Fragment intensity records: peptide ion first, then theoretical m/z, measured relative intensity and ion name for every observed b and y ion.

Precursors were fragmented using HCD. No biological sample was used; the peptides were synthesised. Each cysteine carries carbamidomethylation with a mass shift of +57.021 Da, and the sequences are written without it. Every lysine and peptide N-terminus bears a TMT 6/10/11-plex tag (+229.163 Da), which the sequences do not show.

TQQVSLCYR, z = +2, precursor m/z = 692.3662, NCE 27
(331.218 100) b1;(175.119 97) y1;(686.403 80) b4;(886.520 60) b6;(459.276 57) b2;(587.335 57) b3;(1046.550 56) b7;(698.329 55) y5
(1053.515 55) y8;(773.435 53) b5;(925.456 33) y7;(797.397 29) y6;(611.297 25) y4;(338.182 23) y2;(498.213 16) y3;(1209.614 16) b8

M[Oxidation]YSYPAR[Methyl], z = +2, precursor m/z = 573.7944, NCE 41
(189.135 100) y1;(770.383 21) y6;(520.288 17) y4;(357.224 16) y3;(607.320 13) y5;(377.206 8) b1;(627.301 7) b3;(790.364 6) b4
(260.172 4) y2;(540.269 2) b2

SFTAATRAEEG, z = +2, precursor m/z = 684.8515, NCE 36
(707.393 100) b5;(482.774 97) b7++;(647.335 85) b10++;(317.202 79) b1;(582.814 67) b9++;(905.432 61) y9;(636.355 59) b4;(1052.501 48) y10
(804.385 45) y8;(464.271 37) b2;(565.318 36) b3;(808.440 31) b6;(733.348 28) y7;(205.082 18) y2

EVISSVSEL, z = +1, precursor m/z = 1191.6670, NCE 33
(458.281 100) b2;(571.365 85) b3;(745.429 68) b5;(359.213 61) b1;(658.397 56) b4;(844.498 35) b6;(931.530 24) b7;(1060.572 19) b8
(348.177 2) y3

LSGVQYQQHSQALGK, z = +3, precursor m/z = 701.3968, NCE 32
(832.509 100) y6;(714.435 71) b5;(433.297 70) y2;(546.381 63) y3;(376.276 60) y1;(1133.615 57) b8;(617.418 56) y4;(745.477 47) y5
(778.905 46) b12++;(679.357 43) b10++;(485.288 41) y7++;(343.254 39) b1;(635.841 39) b9++;(743.386 39) b11++;(1005.557 39) b7;(969.568 30) y7
(586.376 29) b4;(877.498 29) b6;(880.468 26) y14++;(1225.685 16) y9;(835.447 14) b13++;(487.308 13) b3;(1097.626 9) y8;(430.286 6) b2

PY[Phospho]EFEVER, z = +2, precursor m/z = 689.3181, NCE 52
(175.119 100) y1;(699.295 36) b3;(570.253 22) b2;(403.230 19) y3;(304.162 13) y2;(846.364 8) b4;(679.341 7) y5;(327.223 3) b1
(532.273 3) y4;(808.384 2) y6;(975.406 2) b5

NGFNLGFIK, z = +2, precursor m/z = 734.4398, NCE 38
(376.276 100) y1;(693.450 25) y4;(662.346 23) b4;(344.213 17) b1;(489.360 16) y2;(979.520 13) b7;(832.451 12) b6;(548.303 11) b3
(775.430 9) b5;(806.534 9) y5;(1124.667 9) y8;(401.235 8) b2;(636.428 8) y3;(920.577 7) y6;(1092.604 7) b8;(1067.645 2) y7

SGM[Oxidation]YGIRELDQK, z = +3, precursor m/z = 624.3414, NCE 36
(504.334 100) y2;(619.361 45) y3;(684.345 31) b10++;(376.276 20) y1;(861.488 20) y5;(732.445 16) y4;(675.883 15) y9++;(594.351 13) y8++
(741.344 13) b5;(521.259 8) b3;(317.202 7) b1;(1495.741 7) b11;(374.224 5) b2;(570.289 5) b8++;(854.428 5) b6;(310.184 3) y3++
(431.248 3) y5++;(505.768 3) b7++;(509.298 3) y6++;(1497.793 3) y10;(565.840 2) y7++;(748.374 2) b11++;(777.911 2) y11++;(626.831 1) b9++

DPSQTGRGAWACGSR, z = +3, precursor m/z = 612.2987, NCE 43
(345.197 100) b1;(745.849 61) y14++;(175.119 39) y1;(529.282 17) b3;(864.378 17) y8;(550.240 16) y5;(319.172 13) y3;(479.203 13) y4
(736.320 12) y6;(643.328 10) b10++;(657.341 10) b4;(442.250 7) b2;(678.847 7) b11++;(486.259 6) b7++;(807.357 5) y7;(262.151 4) y2
(539.254 3) y10++;(697.323 3) y13++;(815.410 3) b6;(514.770 2) b8++;(589.778 2) y11++;(653.807 2) y12++;(758.388 2) b5;(758.862 2) b12++
(787.373 2) b13++;(830.889 1) b14++

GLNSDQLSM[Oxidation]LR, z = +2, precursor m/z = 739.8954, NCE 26
(716.378 100) b5;(763.413 58) y6;(175.119 22) y1;(957.520 22) b7;(844.436 19) b6;(400.276 14) b2;(514.319 11) b3;(1044.552 11) b8
(1191.588 11) b9;(1304.672 11) b10;(287.192 8) b1;(1079.515 8) y9;(1192.599 8) y10;(288.203 6) y2;(522.270 6) y4;(601.351 6) b4
(965.472 3) y8

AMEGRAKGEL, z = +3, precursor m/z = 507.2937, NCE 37
(480.295 100) y7++;(561.290 57) b3;(451.785 28) y6++;(432.248 26) b2;(746.461 19) y5;(387.710 17) b5++;(618.312 17) b4;(301.207 16) b1
(610.337 14) y9++;(675.424 9) y4;(132.102 7) y1;(544.817 3) y8++;(774.413 2) b5;(845.450 2) b6

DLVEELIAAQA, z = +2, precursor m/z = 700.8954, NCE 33
(928.519 100) b6;(815.435 90) b5;(1041.603 24) b7;(218.114 18) y2;(686.392 18) b4;(557.350 17) b3;(1112.640 17) b8;(458.281 6) b2
(289.151 5) y3;(1183.677 5) b9;(345.197 4) b1;(360.188 2) y4

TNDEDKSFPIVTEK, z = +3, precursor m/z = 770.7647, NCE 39
(376.276 100) y1;(606.366 85) y3;(560.288 76) b3;(705.434 65) y4;(915.571 65) y6;(804.357 64) b5;(698.361 60) b8++;(624.827 57) b7++
(505.318 35) y2;(753.968 31) y9++;(331.218 29) b1;(803.430 24) b10++;(746.888 23) b9++;(581.311 22) b6++;(818.518 12) y5;(876.003 10) y11++
(852.964 8) b11++;(1062.640 6) y7;(1149.672 6) y8;(811.482 4) y10++;(968.009 3) b13++;(1161.615 3) b6;(1248.647 3) b7;(458.289 2) y6++
(903.488 2) b12++;(1395.716 2) b8